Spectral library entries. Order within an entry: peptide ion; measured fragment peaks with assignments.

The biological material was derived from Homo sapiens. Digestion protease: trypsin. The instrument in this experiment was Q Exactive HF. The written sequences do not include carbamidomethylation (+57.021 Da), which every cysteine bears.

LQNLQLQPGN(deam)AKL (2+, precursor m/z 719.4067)
600.336=100 = y6
242.150=68 = b2
356.193=43 = b3
129.103=33
131.118=31
469.230=27
341.145=26 = internal PGN(deam)A
225.123=20 = b2-NH3
200.139=19 = internal AK
711.371=18 = y7-NH3
841.469=15 = y8
1196.653=15 = y11
331.233=14 = y3
339.165=13 = b3-NH3
270.108=13 = internal PGN(deam)
260.196=13 = y2
710.389=12 = precursor-H2O^2+
969.531=12 = y9
580.305=10 = b5-NH3
952.506=10 = y9-NH3
243.109=9 = internal QN
381.141=9
1082.614=5 = y10
599.352=5
467.224=5
597.329=5 = b5
101.072=4 = Q immonium
600.236=4
214.155=4 = a2
441.283=4
228.133=4 = internal NL
208.295=4
503.281=3 = y5
370.207=3 = internal QLQ
728.390=3 = y7
353.180=3
110.071=3
136.075=3
208.098=3
311.174=3
ID confidence: confident

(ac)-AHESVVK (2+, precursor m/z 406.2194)
129.102=100 = y1-H2O
147.113=89 = y1
130.086=83 = y1-NH3
205.109=68
349.695=53 = y6^2+
233.104=48 = b2-H2O
530.235=39
561.325=38 = y5
110.072=35 = H immonium
449.178=30 = b4-H2O
246.181=30 = y2
548.246=26 = b5-H2O
397.213=26 = precursor-H2O^2+
362.146=25 = b3-H2O
453.210=22 = internal HESV
431.168=19
251.114=18 = b2
520.258=18
177.113=18
267.109=16 = internal HE
298.140=16 = internal ESV-H2O
316.148=16 = internal ESV
192.077=14
432.281=13 = y4
435.198=13
152.082=12
247.157=12
136.076=11
467.188=11 = b4
175.120=10
552.277=9
698.385=9 = y6
543.311=9 = y5-H2O
223.119=9 = a2
166.061=8
354.139=8 = internal HES
228.171=8 = y2-H2O
217.082=6 = internal ES
502.243=6
647.313=6 = b6-H2O
ID confidence: probable